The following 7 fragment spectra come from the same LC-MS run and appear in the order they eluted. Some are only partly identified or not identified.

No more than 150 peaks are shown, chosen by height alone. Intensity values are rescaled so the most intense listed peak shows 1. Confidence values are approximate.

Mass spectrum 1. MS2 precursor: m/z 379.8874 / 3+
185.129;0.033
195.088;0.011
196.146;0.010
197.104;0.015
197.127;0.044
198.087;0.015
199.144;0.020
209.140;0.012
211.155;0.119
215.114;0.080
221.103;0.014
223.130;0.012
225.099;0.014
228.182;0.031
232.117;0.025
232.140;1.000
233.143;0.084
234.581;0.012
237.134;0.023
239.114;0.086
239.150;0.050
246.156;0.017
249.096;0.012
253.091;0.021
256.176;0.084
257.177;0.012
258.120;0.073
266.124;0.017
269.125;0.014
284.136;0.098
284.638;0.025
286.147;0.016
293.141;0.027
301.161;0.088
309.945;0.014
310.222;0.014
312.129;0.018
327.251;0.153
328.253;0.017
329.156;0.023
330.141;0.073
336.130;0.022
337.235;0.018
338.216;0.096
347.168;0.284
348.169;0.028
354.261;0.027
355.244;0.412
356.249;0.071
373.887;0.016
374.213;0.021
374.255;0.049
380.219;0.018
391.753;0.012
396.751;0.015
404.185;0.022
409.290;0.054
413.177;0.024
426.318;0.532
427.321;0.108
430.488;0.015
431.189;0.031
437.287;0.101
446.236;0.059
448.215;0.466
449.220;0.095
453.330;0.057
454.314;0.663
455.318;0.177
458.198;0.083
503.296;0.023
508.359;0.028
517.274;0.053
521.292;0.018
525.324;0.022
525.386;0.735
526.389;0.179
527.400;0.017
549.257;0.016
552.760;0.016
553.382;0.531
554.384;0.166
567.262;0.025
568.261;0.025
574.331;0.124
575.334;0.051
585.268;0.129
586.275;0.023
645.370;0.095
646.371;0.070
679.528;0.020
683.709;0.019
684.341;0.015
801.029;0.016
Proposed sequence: RVVVVHTN[Deamidated]GR
Estimated confidence: confident, 99%
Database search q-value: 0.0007
Protein: EF-hand domain-containing protein (LMXM_19_0340, E9ARY6)
Protein positions: 403-412
Peak labels: 199.144: internal VV, 209.140: internal VH-28, 215.114: y2-17, 221.103: internal HT-18, 228.182: a2, 232.140: y2, 233.143: y2 iso1, 237.134: internal VH, 239.114: internal HT, 239.150: b2-17, 256.176: b2, 257.177: b2 iso1, 284.136: y5-18^2+, 284.638: y5-18^2+ iso1, 293.141: y5^2+, 327.251: a3, 328.253: a3 iso1, 329.156: y3-18, 330.141: y3-17, 337.235: b3-18, 338.216: b3-17, 347.168: y3, 348.169: y3 iso1, 355.244: b3, 356.249: b3 iso1, 373.887: prec-18^3+, 374.213: prec-17^3+, 426.318: a4, 427.321: a4 iso1, 431.189: y4-17, 437.287: b4-17, 448.215: y4, 449.220: y4 iso1, 454.314: b4, 455.318: b4 iso1, 525.386: a5, 526.389: a5 iso1, 553.382: b5, 554.384: b5 iso1, 567.262: y5-18, 585.268: y5, 586.275: y5 iso1, 684.341: y6

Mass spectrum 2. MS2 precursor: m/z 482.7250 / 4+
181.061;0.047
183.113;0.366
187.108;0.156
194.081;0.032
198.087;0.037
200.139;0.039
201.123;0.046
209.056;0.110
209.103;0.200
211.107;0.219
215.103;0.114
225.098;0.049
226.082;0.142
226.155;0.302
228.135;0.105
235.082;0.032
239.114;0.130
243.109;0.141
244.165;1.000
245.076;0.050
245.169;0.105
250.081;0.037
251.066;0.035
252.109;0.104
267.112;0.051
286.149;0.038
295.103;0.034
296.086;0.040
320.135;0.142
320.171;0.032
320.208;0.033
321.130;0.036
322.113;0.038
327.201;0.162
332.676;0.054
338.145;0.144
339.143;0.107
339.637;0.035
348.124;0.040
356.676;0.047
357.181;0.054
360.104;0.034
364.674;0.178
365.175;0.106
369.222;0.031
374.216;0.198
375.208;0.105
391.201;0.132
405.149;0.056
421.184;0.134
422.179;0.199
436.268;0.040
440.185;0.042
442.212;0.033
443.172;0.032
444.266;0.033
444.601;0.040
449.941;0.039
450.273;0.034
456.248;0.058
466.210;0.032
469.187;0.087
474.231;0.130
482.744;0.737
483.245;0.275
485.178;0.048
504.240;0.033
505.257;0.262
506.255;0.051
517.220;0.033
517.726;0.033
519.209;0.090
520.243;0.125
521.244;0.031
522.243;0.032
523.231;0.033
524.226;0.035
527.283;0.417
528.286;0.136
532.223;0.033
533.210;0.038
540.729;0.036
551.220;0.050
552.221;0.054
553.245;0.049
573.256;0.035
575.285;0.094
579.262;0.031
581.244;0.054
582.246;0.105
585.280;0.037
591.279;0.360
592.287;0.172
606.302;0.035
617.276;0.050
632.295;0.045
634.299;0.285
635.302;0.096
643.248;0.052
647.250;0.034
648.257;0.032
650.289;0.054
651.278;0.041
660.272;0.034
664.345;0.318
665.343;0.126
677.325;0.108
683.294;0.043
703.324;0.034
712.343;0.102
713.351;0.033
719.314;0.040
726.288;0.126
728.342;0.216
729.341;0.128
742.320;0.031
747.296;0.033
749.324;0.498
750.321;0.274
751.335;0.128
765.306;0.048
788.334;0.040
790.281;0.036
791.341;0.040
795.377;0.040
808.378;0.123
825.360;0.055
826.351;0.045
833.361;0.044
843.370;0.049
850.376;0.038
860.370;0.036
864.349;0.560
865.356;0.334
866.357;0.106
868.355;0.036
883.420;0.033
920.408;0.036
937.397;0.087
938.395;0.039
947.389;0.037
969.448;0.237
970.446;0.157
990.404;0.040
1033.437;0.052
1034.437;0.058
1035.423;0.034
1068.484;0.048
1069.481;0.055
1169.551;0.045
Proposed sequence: LNQSNHTVSSMHAEM[Oxidation]PK isolated at M+1
Estimated confidence: fairly confident, 95%
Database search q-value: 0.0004
Protein: Probable eukaryotic initiation factor 4A (LMXM_01_0770, E9AJG4)
Protein positions: 340-356
Peak labels: 200.139: a2, 211.107: b2-17, 226.155: y2-18, 228.135: b2, 244.165: y2, 245.169: y2 iso1, 252.109: y4-17^2+, 320.135: internal HAE-18, 321.130: internal SNH-18, 327.201: y3-64, 332.676: y6-64^2+, 338.145: internal HAE, 339.143: internal SNH, 348.124: internal AEM[Oxidation], 364.674: y6^2+, 365.175: y6^2+ iso1, 391.201: y3, 421.184: y7-18^2+, 440.185: internal SNHT, 443.172: internal SSMH, 456.248: y4-64, 469.187: internal MHAE, 485.178: internal HAEM[Oxidation], 517.220: y9^2+, 517.726: y9^2+ iso1, 520.243: y4, 521.244: y4 iso1, 527.283: y5-64, 528.286: y5-64 iso1, 585.280: y11-64^2+, 591.279: y5, 592.287: y5 iso1, 617.276: y11^2+, 664.345: y6-64, 665.343: y6-64 iso1, 728.342: y6, 729.341: y6 iso1, 795.377: b7, 833.361: b15-18^2+, 850.376: y15^2+, 969.448: y9-64, 970.446: y9-64 iso1, 1033.437: y9, 1034.437: y9 iso1

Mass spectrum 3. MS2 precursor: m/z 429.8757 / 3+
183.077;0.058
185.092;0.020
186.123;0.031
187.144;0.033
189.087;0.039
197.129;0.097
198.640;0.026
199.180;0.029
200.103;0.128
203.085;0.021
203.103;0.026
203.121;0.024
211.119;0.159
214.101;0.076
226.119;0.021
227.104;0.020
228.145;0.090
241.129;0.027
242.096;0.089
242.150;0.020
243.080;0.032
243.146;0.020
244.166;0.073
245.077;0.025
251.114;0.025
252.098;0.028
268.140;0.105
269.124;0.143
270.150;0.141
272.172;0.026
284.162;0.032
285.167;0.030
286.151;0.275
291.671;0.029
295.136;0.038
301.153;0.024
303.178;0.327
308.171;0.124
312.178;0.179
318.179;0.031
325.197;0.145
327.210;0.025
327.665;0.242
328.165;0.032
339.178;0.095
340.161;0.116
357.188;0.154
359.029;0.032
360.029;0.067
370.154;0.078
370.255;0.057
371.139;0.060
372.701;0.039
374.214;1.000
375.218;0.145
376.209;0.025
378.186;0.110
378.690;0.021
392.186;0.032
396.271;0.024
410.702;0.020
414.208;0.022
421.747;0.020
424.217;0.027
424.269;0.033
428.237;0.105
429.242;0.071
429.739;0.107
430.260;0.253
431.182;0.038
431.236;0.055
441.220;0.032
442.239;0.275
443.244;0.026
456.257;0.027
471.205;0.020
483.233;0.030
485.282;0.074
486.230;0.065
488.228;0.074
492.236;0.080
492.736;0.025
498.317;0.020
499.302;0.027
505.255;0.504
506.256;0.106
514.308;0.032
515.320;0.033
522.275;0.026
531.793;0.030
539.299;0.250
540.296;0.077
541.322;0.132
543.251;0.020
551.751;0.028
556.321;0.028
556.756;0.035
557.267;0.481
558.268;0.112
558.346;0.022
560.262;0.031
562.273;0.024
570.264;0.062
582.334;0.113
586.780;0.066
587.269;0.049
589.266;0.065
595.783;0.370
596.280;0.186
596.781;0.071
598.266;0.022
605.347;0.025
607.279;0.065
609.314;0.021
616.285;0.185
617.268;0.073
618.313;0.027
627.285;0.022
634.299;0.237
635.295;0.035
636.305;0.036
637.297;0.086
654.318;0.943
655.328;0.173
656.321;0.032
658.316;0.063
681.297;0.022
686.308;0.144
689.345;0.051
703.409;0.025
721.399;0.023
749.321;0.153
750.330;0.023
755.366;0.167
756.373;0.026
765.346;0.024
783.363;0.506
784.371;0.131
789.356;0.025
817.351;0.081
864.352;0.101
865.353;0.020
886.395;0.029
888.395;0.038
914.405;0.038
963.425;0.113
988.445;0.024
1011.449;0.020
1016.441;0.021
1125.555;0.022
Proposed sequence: PARVDDEMAQR
Estimated confidence: confident, 99%
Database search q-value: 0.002
Protein: EF-hand domain-containing family member C2 (LMXM_25_1460, E9AXM7)
Protein positions: 443-453
Peak labels: 200.103: internal AQ, 203.085: internal MA, 228.145: internal AR, 245.077: internal DE, 270.150: b5^2+, 285.167: y2-18, 286.151: y2-17, 303.178: y2, 308.171: b3-17, 325.197: b3, 327.665: b6^2+, 328.165: b6^2+ iso1, 357.188: y3-17, 374.214: y3, 375.218: y3 iso1, 392.186: b7^2+, 396.271: a4, 424.269: b4, 442.239: internal ARVD, 443.244: internal ARVD iso1, 486.230: internal RVDD, 488.228: y4-17, 505.255: y4, 506.256: y4 iso1, 539.299: b5, 551.751: y9-17^2+, 560.262: y9^2+, 586.780: y10-18^2+, 587.269: y10-17^2+, 595.783: y10^2+, 596.280: y10^2+ iso1, 596.781: y10^2+ iso2, 616.285: y5-18, 617.268: y5-17, 634.299: y5, 636.305: b6-18, 637.297: b6-17, 654.318: b6, 655.328: b6 iso1, 749.321: y6, 750.330: y6 iso1, 755.366: a7, 756.373: a7 iso1, 765.346: b7-18, 783.363: b7, 784.371: b7 iso1, 864.352: y7, 865.353: y7 iso1, 914.405: b8, 963.425: y8

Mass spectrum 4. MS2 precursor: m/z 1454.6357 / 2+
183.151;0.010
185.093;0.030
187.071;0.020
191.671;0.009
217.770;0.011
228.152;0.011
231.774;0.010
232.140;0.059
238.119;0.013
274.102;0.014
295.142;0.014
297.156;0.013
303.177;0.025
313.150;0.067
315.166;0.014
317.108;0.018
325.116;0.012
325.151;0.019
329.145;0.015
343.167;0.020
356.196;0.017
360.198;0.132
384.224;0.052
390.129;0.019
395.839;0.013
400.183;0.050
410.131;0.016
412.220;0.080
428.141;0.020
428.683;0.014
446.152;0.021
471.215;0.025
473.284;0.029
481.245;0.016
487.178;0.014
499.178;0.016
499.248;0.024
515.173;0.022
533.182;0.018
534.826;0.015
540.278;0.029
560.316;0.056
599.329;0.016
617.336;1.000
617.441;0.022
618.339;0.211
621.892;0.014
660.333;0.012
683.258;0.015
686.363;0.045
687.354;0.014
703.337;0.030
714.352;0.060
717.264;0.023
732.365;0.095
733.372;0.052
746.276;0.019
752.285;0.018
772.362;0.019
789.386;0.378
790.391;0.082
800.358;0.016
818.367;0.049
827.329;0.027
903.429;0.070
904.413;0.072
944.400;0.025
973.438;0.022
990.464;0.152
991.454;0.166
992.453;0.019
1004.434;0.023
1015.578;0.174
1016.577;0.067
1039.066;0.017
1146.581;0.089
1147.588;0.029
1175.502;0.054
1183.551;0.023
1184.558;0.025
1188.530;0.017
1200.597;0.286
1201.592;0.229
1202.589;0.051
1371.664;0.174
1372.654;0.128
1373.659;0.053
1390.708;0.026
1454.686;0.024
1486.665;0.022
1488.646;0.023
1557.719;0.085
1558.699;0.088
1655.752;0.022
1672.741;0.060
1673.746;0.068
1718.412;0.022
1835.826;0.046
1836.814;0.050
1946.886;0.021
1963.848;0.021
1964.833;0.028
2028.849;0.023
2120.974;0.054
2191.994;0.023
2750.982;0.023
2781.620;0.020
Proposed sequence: SGDGESPSAGVQYDADGNPISNGN[Deamidated]GSLGAGR isolated at M+1
Estimated confidence: fairly confident, 90%
Protein: Enkurin domain-containing protein (LMXM_20_0270, E9AUG8)
Protein positions: 132-162
Peak labels: 185.093: internal SP, 187.071: internal GE, 232.140: y2, 274.102: internal GES, 297.156: internal ISN-18, 303.177: y3, 313.150: internal PSAG, 315.166: internal ISN, 317.108: b4, 343.167: y4-17, 356.196: internal AGVQ, 360.198: y4, 412.220: internal NPIS, 428.141: b5-18, 446.152: b5, 473.284: y5, 515.173: b6-18, 533.182: b6, 540.278: internal PSAGVQ, 560.316: y6, 599.329: y7-18, 617.336: y7, 618.339: y7 iso1, 714.352: y8-18, 717.264: b8, 732.365: y8, 733.372: y8 iso1, 772.362: y9-17, 789.386: y9, 790.391: y9 iso1, 827.329: b10-18, 903.429: y10, 944.400: b11, 973.438: y11-17, 990.464: y11, 1183.551: y13-17, 1184.558: y13-17 iso1, 1200.597: y13, 1201.592: y13 iso1, 1202.589: y13 iso2, 1371.664: y15, 1486.665: y16, 1557.719: y17, 1655.752: y18-17, 1672.741: y18, 1673.746: y18 iso1, 1835.826: y19, 1836.814: y19 iso1, 1963.848: y20

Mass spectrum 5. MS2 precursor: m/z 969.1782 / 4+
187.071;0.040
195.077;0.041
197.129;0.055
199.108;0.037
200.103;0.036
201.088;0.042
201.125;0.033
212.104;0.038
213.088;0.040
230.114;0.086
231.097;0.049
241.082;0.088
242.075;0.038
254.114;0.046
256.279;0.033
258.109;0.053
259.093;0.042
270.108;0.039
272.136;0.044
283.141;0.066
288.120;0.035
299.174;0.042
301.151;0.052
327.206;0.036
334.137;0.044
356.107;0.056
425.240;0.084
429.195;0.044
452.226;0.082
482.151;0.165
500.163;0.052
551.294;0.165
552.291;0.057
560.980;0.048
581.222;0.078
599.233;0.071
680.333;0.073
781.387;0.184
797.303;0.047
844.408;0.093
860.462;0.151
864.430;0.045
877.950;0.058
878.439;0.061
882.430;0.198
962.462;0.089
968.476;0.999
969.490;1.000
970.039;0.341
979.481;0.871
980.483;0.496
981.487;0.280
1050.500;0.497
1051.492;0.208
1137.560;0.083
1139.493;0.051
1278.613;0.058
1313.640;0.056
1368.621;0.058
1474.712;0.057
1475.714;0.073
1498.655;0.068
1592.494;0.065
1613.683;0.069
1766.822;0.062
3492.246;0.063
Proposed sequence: EEDGSVGATQMSIGLTDTADAAHDMTESAPTTEVYNR isolated at M+3
Estimated confidence: leaning, 70%
Other possibilities: EEDGSVGATQ[Deamidated]MSIGLTDTADAAHDMTESAPTTEVYNR isolated at M+2 (doubtful, 20%)
Protein: Flagellar attachment zone protein 1 conserved domain-containing protein (LMXM_26_1960, E9AYH6)
Protein positions: 716-752
Peak labels (first sequence): 187.071: internal AD, 199.108: internal PT, 201.125: internal SI, 212.104: internal TQ-18, 230.114: internal TQ, 231.097: a2, 241.082: b2-18, 258.109: internal ADA, 259.093: b2, 270.108: internal DTA-18, 272.136: y2-17, 283.141: internal ATQ-18, 288.120: internal DTA, 301.151: internal ATQ, 356.107: b3-18, 429.195: internal PTTE, 452.226: y3, 500.163: b5-18, 551.294: y4, 599.233: b6-18, 680.333: y5, 781.387: y6, 864.430: y7-18, 882.430: y7, 962.462: y8-17, 979.481: y8, 980.483: y8 iso1, 981.487: y8 iso2, 1137.560: y10, 1139.493: y21-17^2+, 1498.655: y13, 1613.683: y14

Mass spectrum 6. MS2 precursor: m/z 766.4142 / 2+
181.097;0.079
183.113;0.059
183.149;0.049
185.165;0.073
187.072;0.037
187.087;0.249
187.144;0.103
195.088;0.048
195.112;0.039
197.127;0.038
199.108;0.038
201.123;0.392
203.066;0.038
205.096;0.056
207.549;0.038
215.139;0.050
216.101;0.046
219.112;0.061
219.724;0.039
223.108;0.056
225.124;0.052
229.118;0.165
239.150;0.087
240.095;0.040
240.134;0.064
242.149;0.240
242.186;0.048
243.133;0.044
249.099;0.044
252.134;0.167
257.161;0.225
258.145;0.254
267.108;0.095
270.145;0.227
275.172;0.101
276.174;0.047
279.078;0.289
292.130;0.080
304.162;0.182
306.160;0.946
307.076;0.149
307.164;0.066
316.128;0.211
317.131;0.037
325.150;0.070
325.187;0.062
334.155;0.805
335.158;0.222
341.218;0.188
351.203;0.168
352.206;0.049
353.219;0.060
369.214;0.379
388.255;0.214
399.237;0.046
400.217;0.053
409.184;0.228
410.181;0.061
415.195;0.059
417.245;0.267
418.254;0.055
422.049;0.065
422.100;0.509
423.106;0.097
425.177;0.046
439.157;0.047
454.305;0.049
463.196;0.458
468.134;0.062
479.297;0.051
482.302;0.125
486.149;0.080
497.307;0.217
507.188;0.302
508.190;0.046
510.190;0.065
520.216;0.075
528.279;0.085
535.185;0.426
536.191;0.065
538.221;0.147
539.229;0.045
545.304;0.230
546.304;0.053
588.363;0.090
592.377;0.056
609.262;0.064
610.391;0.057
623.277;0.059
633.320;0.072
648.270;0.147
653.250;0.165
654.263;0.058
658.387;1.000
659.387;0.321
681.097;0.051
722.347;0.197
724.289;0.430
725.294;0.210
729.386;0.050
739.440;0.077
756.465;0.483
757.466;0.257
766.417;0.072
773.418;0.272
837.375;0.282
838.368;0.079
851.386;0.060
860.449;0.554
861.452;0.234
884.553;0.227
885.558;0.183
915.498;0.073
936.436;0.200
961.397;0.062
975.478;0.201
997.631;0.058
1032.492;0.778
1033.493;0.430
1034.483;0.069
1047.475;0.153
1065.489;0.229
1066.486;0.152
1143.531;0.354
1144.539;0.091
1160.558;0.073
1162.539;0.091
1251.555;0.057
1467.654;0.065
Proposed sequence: C[Pyro-carbamidomethyl]YDLLKPATVLQK
Estimated confidence: leaning, 75%
Peak labels: 257.161: y2-18, 258.145: y2-17, 275.172: y2, 279.078: a2, 307.076: b2, 388.255: y3, 422.100: b3, 423.106: b3 iso1, 507.188: a4, 508.190: a4 iso1, 535.185: b4, 536.191: b4 iso1, 588.363: y5, 648.270: b5, 739.440: y7-17, 756.465: y7, 757.466: y7 iso1, 766.417: prec^2+, 884.553: y8, 885.558: y8 iso1, 997.631: y9

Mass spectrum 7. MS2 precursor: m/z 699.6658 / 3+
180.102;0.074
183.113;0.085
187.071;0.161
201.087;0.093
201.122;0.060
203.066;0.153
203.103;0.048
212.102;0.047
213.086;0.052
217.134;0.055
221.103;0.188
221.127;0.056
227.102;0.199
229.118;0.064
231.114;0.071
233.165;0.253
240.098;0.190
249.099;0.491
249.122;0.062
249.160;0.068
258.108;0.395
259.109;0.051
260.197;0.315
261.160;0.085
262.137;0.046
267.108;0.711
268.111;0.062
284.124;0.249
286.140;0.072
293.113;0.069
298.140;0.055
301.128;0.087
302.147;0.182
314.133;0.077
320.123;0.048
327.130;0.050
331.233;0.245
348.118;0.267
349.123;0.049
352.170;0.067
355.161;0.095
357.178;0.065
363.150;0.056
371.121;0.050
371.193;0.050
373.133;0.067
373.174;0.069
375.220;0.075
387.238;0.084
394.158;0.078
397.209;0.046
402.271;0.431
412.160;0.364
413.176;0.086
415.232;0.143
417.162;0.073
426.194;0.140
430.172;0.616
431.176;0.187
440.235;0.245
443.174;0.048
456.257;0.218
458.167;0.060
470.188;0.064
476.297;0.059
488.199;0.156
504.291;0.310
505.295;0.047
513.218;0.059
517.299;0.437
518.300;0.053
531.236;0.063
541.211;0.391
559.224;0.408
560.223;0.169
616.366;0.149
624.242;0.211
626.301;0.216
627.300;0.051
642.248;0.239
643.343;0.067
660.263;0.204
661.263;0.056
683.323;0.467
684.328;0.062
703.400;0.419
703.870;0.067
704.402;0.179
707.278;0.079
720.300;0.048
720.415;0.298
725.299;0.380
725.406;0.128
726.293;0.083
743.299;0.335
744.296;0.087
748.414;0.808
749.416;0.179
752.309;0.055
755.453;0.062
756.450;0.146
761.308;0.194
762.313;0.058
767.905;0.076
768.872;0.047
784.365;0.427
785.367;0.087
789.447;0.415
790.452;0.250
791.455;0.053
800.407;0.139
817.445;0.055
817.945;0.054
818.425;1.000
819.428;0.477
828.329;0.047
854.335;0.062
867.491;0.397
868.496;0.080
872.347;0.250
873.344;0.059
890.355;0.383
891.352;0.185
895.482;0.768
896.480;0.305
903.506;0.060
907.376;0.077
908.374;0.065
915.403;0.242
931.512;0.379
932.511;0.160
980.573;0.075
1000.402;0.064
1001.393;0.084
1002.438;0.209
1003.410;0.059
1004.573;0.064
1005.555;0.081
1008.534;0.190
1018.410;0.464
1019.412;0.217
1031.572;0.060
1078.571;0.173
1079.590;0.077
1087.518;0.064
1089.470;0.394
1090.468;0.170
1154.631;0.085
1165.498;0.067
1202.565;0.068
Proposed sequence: EHYETTEQFLDSVDAALK isolated at M+1
Estimated confidence: confident, 99%
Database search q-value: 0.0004
Protein: Isocitrate dehydrogenase [NADP] (LMXM_10_0290, E9AN39)
Protein positions: 413-430
Peak labels: 187.071: internal DA, 201.122: internal LD-28, 203.066: internal DS, 203.103: internal TT, 229.118: internal LD, 233.165: internal FL-28, 240.098: internal EQ-18, 249.099: b2-18, 258.108: internal EQ, 259.109: internal EQ iso1, 260.197: y2, 261.160: internal FL, 267.108: b2, 268.111: b2 iso1, 286.140: internal VDA, 293.113: internal YE, 301.128: internal HY, 331.233: y3, 357.178: internal VDAA, 371.193: internal DAAL, 373.174: internal SVDA, 394.158: internal YET, 402.271: y4, 412.160: b3-18, 417.162: internal DSVD, 430.172: b3, 431.176: b3 iso1, 517.299: y5, 518.300: y5 iso1, 616.366: y6, 642.248: b5-18, 660.263: b5, 661.263: b5 iso1, 703.400: y7, 704.402: y7 iso1, 743.299: b6-18, 744.296: b6-18 iso1, 761.308: b6, 762.313: b6 iso1, 800.407: y8-18, 818.425: y8, 819.428: y8 iso1, 872.347: b7-18, 873.344: b7-18 iso1, 890.355: b7, 891.352: b7 iso1, 931.512: y9, 932.511: y9 iso1, 1000.402: b8-18, 1001.393: b8-17, 1018.410: b8, 1019.412: b8 iso1, 1078.571: y10

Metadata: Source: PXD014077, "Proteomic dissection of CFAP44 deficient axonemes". Sample origin: Leishmania mexicana MHOM/GT/2001/U1103. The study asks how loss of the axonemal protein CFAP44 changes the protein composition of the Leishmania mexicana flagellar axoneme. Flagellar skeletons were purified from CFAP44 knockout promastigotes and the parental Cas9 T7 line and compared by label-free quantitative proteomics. Promastigotes extracted with 1% octylglucoside, then 1M NaCl; flagellar skeletons purified by sucrose gradient centrifugation; FASP tryptic digestion; LC-MS/MS on Q Exactive; label-free quantitation (SINQ). Experimental condition: strain: MHOM/GT/2001/U1103 Cas9 T7; material: flagellar skeletons (axonemes) of promastigotes; genotype: parental (Cas9 T7); extract: detergent- and salt-insoluble flagellar skeleton fraction. Peptides were produced with trypsin as the protease. The mass spectrometer used was Q Exactive, with HCD as the fragmentation method.